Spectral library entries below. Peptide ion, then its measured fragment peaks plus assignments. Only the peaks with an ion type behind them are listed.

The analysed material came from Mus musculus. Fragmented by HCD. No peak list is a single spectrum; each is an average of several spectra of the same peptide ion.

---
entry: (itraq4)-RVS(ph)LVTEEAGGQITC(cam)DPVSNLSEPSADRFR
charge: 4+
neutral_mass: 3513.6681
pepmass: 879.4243
mzs: [1361.6377, 1353.7292, 1225.6730, 1168.6497, 1153.5458, 1138.5682, 1125.0369, 1096.5231, 1088.0165, 1047.4869, 1040.5940, 1032.4960, 1009.5226, 991.5104, 975.9536, 925.4294, 911.5441, 862.4686, 849.4314, 848.4394, 845.4131, 831.4142, 830.4256, 787.9003, 782.5021, 778.8950, 739.3797, 726.3539, 689.8401, 681.4549, 677.3669, 662.3253, 646.3257, 633.8150, 613.3380, 605.3029, 584.8257, 582.3862, 569.7858, 560.7802, 556.3151, 520.7976, 505.2630, 496.2612, 478.2891, 469.3019, 456.2752, 431.7374, 424.7220, 390.2191, 377.1111, 360.1404, 341.2308, 330.1293, 322.1878, 314.1471, 291.6962, 276.0645, 262.0857, 243.1092, 235.1535, 231.0977, 215.1393, 197.1288, 186.0885, 175.1191, 169.1338, 129.0659, 102.0555, 101.0714]
intensities: [26, 26, 38, 27, 83, 32, 39, 23, 25, 39, 44, 115, 26, 25, 341, 121, 46, 43, 24, 84, 83, 82, 41, 1000, 30, 44, 26, 67, 64, 82, 98, 42, 23, 37, 28, 51, 52, 104, 119, 26, 95, 117, 42, 40, 112, 75, 58, 88, 49, 31, 27, 33, 22, 23, 28, 34, 77, 29, 22, 60, 32, 45, 22, 47, 69, 48, 49, 35, 40, 67]
annotation: ["y12-17", "b12-98", "b11-98", "b10-98", "y21^2", "b8", "y20^2", "y19^2", "y19-17^2", "y9-17", "b8-98", "y18^2", "b7", "b7-18", "y17^2", "y16^2", "b7-98", "b6-18", "y7 13C", "y7", "y15^2", "y7-17", "y7-18", "y14^2", "b6-98", "y14-18^2", "y13^2", "b12^2", "y12^2", "b5-98", "b12-98^2", "b11^2", "y11^2", "b10^2", "b11-98^2", "b9^2", "b10-98^2", "b4-98", "b8^2", "b8-18^2", "b9-98^2", "b8-98^2", "b7^2", "b7-18^2", "y3", "b3-98", "b7-98^2", "b6-18^2", "y7^2", "b5^2", "int(TC(cam)D)", "int(TEE)", "b5-98^2", "int(EEA)", "y2", "int(AGGQ)", "b4-98^2", "int(C(cam)D)", "int(TC(cam))", "int(GGQ)", "b3-98^2", "int(TE)", "int(IT)", "int(PV)", "int(GQ)", "y1", "int(PV-28)", "int(AG)", "Imm-E", "Imm-Q"]
Estimated probability: 0.99

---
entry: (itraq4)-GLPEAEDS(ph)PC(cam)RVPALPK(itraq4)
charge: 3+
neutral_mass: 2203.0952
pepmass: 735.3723
mzs: [925.4283, 896.4641, 856.4208, 783.4057, 768.5025, 729.3627, 702.7164, 683.3719, 625.8574, 612.3475, 591.3510, 541.3111, 501.3543, 388.2689, 370.2601, 315.2168, 291.2151, 287.2213, 227.1015, 202.1317, 174.1377, 145.1091, 102.0550]
intensities: [156, 293, 32, 88, 52, 29, 639, 41, 28, 45, 431, 117, 47, 1000, 27, 401, 470, 276, 29, 397, 96, 150, 41]
annotation: ["b8-98", "y15-98^2", "b7", "y13-98^2", "y6", "p-18^3", "p-98^3", "y11-98^2", "y10-98^2", "b5", "y9^2", "b4", "y3", "y2", "y2-18", "b2", "y1", "a2", "int(PE)", "b1", "a1", "whole tag", "Imm-E"]
Estimated probability: 0.99

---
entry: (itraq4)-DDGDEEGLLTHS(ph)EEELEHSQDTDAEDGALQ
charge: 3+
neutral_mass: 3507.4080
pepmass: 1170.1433
mzs: [1576.1429, 1455.1320, 1454.6106, 1246.5392, 1189.5364, 1088.4873, 1083.7644, 1045.4229, 1012.9324, 975.4034, 947.4053, 940.8654, 892.3672, 891.8732, 876.8312, 876.3422, 862.3215, 827.3503, 805.2958, 763.3347, 762.8359, 698.3115, 676.2549, 663.8049, 547.2128, 503.2444, 388.2198, 375.1649, 357.1760, 260.1607, 260.1366, 244.0929, 243.1342, 242.1497, 173.0559, 147.0766, 145.1094, 130.0501, 110.0717, 101.0715]
intensities: [49, 64, 44, 53, 114, 171, 56, 68, 58, 228, 63, 59, 76, 64, 36, 52, 172, 36, 125, 59, 47, 66, 107, 49, 410, 38, 33, 198, 51, 536, 73, 173, 95, 43, 42, 1000, 41, 568, 163, 47]
annotation: ["b28-98^2", "b25-98^2 13C", "b25-98^2", "b21-98^2", "b10", "b9", "y29^3", "y28^3", "b17-98^2", "b8", "a8", "b15^2", "b15-98^2 13C", "b15-98^2", "b14^2 13C", "b14^2", "b7", "b14-98^2", "b6", "b13-98^2 13C", "b13-98^2", "b12-98^2", "b5", "b11^2", "b4", "y5", "y4", "b2", "int(DGAL)", "y2", "b1", "int(QD)", "y2-17", "y2-18", "int(DG)", "y1", "whole tag", "y1-17", "Imm-H", "Imm-Q"]
Estimated probability: 0.98

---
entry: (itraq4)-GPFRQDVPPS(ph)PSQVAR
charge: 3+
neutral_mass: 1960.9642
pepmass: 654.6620
mzs: [944.5043, 920.4842, 845.4415, 832.4318, 831.9411, 828.4127, 823.4377, 726.3887, 657.3652, 644.2991, 640.3424, 622.0010, 604.3185, 521.2816, 509.7357, 473.2649, 472.7567, 464.2480, 460.7507, 423.2229, 414.2164, 412.2251, 363.6983, 345.2244, 246.1570, 202.1284, 175.1187, 174.1357, 145.1093, 120.0809]
intensities: [257, 123, 256, 53, 40, 47, 223, 44, 470, 34, 39, 244, 143, 153, 101, 121, 307, 33, 93, 1000, 34, 35, 92, 39, 28, 30, 171, 30, 28, 27]
annotation: ["b7", "y9-98", "b6", "y15-98^2 13C", "y15-98^2", "b6-17", "y8-98", "y7-98", "y6", "b10-18^2", "y6-17", "p-98^3", "b10-98^2", "b8^2", "y9^2", "b7^2 13C", "b7^2", "b7-17^2", "y9-98^2", "b6^2", "b6-18^2", "y8-98^2", "y7-98^2", "y3", "y2", "b1", "y1", "a1", "whole tag", "Imm-F"]
Estimated probability: 0.99